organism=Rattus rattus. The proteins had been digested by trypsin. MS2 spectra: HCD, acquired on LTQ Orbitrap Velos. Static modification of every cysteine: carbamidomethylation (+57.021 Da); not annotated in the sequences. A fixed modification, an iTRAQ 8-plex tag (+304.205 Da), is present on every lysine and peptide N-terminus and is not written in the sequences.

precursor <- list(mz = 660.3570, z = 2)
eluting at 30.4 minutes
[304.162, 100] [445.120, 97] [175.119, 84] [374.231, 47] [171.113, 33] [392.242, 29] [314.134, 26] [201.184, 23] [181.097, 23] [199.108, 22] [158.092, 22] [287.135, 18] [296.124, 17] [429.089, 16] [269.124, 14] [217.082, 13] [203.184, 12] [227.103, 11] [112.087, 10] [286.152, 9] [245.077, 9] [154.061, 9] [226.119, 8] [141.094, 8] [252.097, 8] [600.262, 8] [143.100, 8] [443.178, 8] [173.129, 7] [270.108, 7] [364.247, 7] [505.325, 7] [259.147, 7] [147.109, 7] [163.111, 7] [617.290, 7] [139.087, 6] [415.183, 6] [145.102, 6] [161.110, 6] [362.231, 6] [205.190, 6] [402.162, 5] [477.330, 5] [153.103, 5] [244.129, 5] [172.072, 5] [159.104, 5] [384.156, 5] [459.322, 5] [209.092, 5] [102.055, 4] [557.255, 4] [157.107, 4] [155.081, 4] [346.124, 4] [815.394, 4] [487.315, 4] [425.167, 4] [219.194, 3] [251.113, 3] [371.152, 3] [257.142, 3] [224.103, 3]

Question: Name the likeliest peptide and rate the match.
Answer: SLPTPTDER (very high)

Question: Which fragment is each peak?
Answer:
mz,ion
175.119,y1
304.162,y2
617.290,y5
815.394,y7
392.242,b1
505.325,b2
157.107,y1-H2O
158.092,y1-NH3
286.152,y2-H2O
287.135,y2-NH3
402.162,y3-NH3
600.262,y5-NH3
487.315,b2-H2O
364.247,a1
477.330,a2
296.124,internal PTD-H2O
314.134,internal PTD
346.124,internal TDE
415.183,internal TPTD
443.178,internal PTDE
102.055,Imm-E
112.087,Imm-R-NH3

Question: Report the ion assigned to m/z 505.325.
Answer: You are looking at b2 at m/z 505.325, which corresponds to the first 2 residues (SL), charge 1+.

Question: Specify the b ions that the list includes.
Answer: b1 and b2.

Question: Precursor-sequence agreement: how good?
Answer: From the calculated m/z, 660.3591, an error of -3.1 ppm follows.

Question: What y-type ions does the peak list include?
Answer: y1, y2, y5 and y7.